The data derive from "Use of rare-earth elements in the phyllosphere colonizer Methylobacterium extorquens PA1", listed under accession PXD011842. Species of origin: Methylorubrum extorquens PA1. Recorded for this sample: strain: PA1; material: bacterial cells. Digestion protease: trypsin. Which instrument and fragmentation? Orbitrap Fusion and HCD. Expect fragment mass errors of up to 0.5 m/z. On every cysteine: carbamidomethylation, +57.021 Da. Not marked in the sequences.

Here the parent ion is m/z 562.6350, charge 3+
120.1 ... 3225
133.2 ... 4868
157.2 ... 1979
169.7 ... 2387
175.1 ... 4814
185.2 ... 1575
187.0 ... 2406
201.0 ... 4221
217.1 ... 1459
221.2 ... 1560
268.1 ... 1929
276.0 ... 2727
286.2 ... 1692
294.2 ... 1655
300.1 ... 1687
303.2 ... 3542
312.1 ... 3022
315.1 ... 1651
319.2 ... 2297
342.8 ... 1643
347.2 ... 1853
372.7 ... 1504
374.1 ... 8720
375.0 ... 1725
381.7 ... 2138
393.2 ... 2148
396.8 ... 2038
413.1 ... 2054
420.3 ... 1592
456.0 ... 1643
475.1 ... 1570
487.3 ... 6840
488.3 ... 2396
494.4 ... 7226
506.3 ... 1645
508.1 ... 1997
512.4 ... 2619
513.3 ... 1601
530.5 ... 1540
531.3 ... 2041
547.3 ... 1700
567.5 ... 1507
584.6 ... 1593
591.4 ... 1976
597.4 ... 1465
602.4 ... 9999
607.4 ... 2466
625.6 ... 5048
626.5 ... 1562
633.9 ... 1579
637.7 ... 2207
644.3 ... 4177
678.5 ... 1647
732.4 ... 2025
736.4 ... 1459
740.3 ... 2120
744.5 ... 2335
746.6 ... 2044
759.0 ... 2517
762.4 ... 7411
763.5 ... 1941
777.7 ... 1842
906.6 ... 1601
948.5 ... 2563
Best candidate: TPLTVILGECDLAQR (confident, 99%)
Calculated mass: 1684.8818 Da; Mass error: +0.8 ppm; Share of listed intensity explained: 52%; Backbone bonds with an ion: 11 of 14; Measured neutral mass: 1684.883 Da; Residues whose order the peaks leave open: T1-L3, G8-E9
Fragment assignments: 175.1 y1, 303.2 y2, 374.1 y3, 487.3 y4, 602.4 y5, 762.4 y6, 381.7 y6++, 948.5 y8, 475.1 y8++, 531.3 y9++, 637.7 y11++, 312.1 b3, 413.1 b4, 512.4 b5, 625.6 b6, 286.2 y2-NH3, 294.2 b3-H2O, 494.4 b5-H2O, 607.4 b6-H2O, 744.5 y13++ or y6-H2O, 375.0 y3 M+1, 488.3 y4 M+1, 626.5 b6 M+1, 763.5 y6 M+1